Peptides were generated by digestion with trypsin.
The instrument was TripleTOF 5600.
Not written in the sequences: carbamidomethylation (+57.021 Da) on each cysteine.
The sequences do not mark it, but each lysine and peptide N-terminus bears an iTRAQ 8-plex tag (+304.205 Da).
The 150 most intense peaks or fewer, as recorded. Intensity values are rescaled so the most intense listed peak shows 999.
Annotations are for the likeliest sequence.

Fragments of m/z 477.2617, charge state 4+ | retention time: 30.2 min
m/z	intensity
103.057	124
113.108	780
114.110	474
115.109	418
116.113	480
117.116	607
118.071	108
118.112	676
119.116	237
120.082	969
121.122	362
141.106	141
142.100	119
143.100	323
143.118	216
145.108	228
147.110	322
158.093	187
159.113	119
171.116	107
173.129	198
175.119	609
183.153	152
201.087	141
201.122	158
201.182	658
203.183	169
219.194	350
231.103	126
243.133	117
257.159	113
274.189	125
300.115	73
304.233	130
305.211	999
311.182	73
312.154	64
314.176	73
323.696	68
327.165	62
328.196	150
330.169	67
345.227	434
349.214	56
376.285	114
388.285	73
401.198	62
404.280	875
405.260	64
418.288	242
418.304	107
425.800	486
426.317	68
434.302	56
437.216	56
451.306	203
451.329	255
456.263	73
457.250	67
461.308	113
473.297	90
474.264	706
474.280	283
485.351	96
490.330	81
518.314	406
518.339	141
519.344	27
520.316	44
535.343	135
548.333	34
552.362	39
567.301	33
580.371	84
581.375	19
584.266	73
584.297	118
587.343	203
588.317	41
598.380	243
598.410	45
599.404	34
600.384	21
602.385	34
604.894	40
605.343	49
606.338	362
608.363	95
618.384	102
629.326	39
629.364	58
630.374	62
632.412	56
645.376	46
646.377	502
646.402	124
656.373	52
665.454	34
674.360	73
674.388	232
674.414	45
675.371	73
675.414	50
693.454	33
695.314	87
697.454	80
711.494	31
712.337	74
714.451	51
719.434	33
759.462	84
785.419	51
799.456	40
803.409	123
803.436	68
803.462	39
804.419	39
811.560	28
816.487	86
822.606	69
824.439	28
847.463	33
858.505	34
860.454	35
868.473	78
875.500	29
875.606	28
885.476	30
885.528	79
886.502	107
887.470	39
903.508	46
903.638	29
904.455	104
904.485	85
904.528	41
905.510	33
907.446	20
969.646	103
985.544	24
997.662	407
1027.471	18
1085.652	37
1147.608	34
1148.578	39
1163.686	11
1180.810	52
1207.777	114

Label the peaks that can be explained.
175.119  y1 +R
274.189  y2 +V
345.227  y3 +A
474.264  y4 +E
587.343  y5 +I
674.388  y6 +S
803.436  y7 +E
904.485  y8 +T
1147.608  y11 +GSV
404.280  b1 +V
518.314  b2 +N
646.377  b3 +Q
759.462  b4 +I
816.487  b5 +G
903.508  b6 +S
158.093  y1-NH3
257.159  y2-NH3
328.196  y3-NH3
456.263  y4-H2O
656.373  y6-H2O
785.419  y7-H2O
629.364  b3-NH3
799.456  b5-NH3
886.502  b6-NH3
985.544  b7-NH3
376.285  a1
490.330  a2
618.384  a3
305.211  cleaved tag
113.108  tag reporter
114.110  tag reporter
115.109  tag reporter
116.113  tag reporter
117.116  tag reporter
118.112  tag reporter
119.116  tag reporter
121.122  tag reporter

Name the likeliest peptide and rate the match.
VNQIGSVTESIEAVR (99%)

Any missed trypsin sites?
It has none.